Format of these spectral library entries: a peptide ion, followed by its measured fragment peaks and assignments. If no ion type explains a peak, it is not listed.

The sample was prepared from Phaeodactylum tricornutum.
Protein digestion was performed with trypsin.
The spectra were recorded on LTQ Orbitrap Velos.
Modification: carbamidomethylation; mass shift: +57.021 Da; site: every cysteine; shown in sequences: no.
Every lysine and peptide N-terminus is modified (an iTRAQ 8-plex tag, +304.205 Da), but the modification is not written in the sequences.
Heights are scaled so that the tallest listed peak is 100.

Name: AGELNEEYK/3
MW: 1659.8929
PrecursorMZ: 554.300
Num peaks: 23
102.055 21 immonium E
136.076 39 immonium Y
228.134 5 int LN
244.093 16 int NE
259.093 8 int EE
305.209 15 tag ion
307.693 23 y_2++
363.206 6 y_3-H2O++
376.247 19 b_1
427.728 6 y_4-H2O++
451.315 81 y_1
548.293 6 prec-H2O+++
562.310 50 b_3
614.378 100 y_2
675.394 50 b_4
743.418 35 y_3
761.445 4 a_5
789.436 34 b_5
872.459 12 y_4
918.477 24 b_6
986.506 7 y_5
1030.502 14 b_7-NH3
1047.523 34 b_7
Reliability: 99%

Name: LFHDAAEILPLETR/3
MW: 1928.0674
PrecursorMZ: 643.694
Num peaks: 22
110.071 45 immonium H
175.119 20 y_1
276.166 16 y_2
308.177 18 y_5++
340.186 8 int PLE
351.714 13 b_3++
409.228 100 b_4++
418.294 31 b_1
444.746 65 b_5++
480.265 54 b_6++
544.786 92 b_7++
565.362 44 b_2
598.319 13 y_5-NH3
601.330 14 b_8++
615.345 97 y_5
728.431 37 y_6
841.516 26 y_7
970.558 30 y_8
1041.591 31 y_9
1088.571 14 b_7
1112.631 20 y_10
1227.661 19 y_11
Reliability: 99%

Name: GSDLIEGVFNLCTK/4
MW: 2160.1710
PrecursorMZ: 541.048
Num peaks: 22
102.054 9 immonium E
133.043 15 immonium C(cam)
157.097 4 int GV
187.071 6 int EG
262.119 17 int FN
286.139 6 int EGV
305.210 12 tag ion
356.701 5 y_3++
362.232 6 b_1
375.204 5 int FNL
451.315 57 y_1
552.362 50 y_2
564.289 70 b_3
649.383 5 a_4
677.374 100 b_4
694.381 7 y_3-H2O
712.393 40 y_3
790.455 20 b_5
825.481 10 y_4
939.525 9 y_5
976.524 12 b_7
1075.588 7 b_8
Reliability: 99%

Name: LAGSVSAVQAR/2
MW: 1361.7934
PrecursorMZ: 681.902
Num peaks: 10
112.086 15 immonium R-NH3
158.091 15 y_1-NH3
175.118 100 y_1
418.291 46 b_1
544.324 14 y_5
631.347 12 y_6
730.425 13 y_7
819.492 12 b_6
874.463 30 y_9
945.507 71 y_10
Reliability: 99%

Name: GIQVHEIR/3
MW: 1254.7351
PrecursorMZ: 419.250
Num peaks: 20
110.071 35 immonium H
175.118 36 y_1
277.655 65 y_4++
288.202 29 y_2
327.188 25 y_5++
362.230 73 b_1
382.210 14 y_6-H2O++
382.703 19 y_6-NH3++
413.243 12 prec-H2O+++
413.575 50 prec-NH3+++
417.243 34 y_3
447.321 18 a_2
475.314 68 b_2
484.774 20 b_6++
554.303 100 y_4
603.372 71 b_3
653.369 68 y_5
702.438 26 b_4
764.392 8 y_6-NH3
781.428 22 y_6
Reliability: 99%

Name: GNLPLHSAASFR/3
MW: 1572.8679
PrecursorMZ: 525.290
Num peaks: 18
110.071 45 immonium H
175.119 14 y_1
305.213 8 tag ion
379.189 9 y_7-H2O++
388.196 49 y_7++
468.780 30 b_6++
476.273 59 b_2
493.264 28 y_9++
512.297 21 b_7++
519.293 59 prec-H2O+++
519.631 100 prec-H2O+++ isotope
551.294 19 y_5
589.358 52 b_3
638.325 70 y_6
775.385 34 y_7
799.496 44 b_5
888.469 9 y_8
985.521 10 y_9
Reliability: 90%